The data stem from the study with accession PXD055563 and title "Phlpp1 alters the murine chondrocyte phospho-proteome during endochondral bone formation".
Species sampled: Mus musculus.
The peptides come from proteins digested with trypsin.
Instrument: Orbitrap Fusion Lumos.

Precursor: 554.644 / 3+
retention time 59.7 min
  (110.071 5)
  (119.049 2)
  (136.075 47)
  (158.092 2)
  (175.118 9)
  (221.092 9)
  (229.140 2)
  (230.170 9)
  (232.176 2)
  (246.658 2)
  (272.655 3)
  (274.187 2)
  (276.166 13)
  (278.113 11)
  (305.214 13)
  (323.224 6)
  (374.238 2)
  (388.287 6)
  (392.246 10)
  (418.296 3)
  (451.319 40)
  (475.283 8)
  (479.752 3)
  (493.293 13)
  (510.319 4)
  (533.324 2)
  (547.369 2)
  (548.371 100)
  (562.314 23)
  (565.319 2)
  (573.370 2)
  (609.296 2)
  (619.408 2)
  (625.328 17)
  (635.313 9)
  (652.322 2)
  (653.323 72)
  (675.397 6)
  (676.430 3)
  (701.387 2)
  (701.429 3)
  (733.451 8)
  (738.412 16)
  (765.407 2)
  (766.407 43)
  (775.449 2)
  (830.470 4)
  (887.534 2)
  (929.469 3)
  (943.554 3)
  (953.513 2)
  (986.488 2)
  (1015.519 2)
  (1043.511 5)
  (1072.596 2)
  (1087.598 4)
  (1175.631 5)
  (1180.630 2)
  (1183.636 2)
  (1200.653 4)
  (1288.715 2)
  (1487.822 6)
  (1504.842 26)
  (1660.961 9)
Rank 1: (tmtpro)-STC(cam)IYGGAPK(tmtpro)
ID confidence: almost certain
Other candidates: -
Modifications: a TMTpro tag on the N-terminus, carbamidomethylation on C3 and a TMTpro tag on K10 | Monoisotopic mass: 1660.9104 Da
Peaks accounted for:
  (110.071 5) <?>
  (119.049 2) <?>
  (136.075 47) <immonium Y>
  (158.092 2) <?>
  (175.118 9) <?>
  (221.092 9) <internal-YG>
  (229.140 2) <?>
  (230.170 9) <?>
  (232.176 2) <?>
  (246.658 2) <?>
  (272.655 3) <?>
  (274.187 2) <?>
  (276.166 13) <?>
  (278.113 11) <internal-YGG>
  (305.214 13) <intact tag>
  (323.224 6) <?>
  (374.238 2) <?>
  (388.287 6) <?>
  (392.246 10) <b1>
  (418.296 3) <?>
  (451.319 40) <y1>
  (475.283 8) <b2-H2O>
  (479.752 3) <?>
  (493.293 13) <b2>
  (510.319 4) <?>
  (533.324 2) <?>
  (547.369 2) <?>
  (548.371 100) <y2>
  (562.314 23) <?>
  (565.319 2) <?>
  (573.370 2) <?>
  (609.296 2) <?>
  (619.408 2) <y3>
  (625.328 17) <a3>
  (635.313 9) <b3-H2O>
  (652.322 2) <?>
  (653.323 72) <b3>
  (675.397 6) <?>
  (676.430 3) <y4>
  (701.387 2) <?>
  (701.429 3) <?>
  (733.451 8) <y5>
  (738.412 16) <a4>
  (765.407 2) <?>
  (766.407 43) <b4>
  (775.449 2) <?>
  (830.470 4) <?>
  (887.534 2) <?>
  (929.469 3) <b5>
  (943.554 3) <?>
  (953.513 2) <?>
  (986.488 2) <b6>
  (1015.519 2) <a7>
  (1043.511 5) <b7>
  (1072.596 2) <?>
  (1087.598 4) <?>
  (1175.631 5) <?>
  (1180.630 2) <?>
  (1183.636 2) <?>
  (1200.653 4) <?>
  (1288.715 2) <?>
  (1487.822 6) <?>
  (1504.842 26) <?>
  (1660.961 9) <?>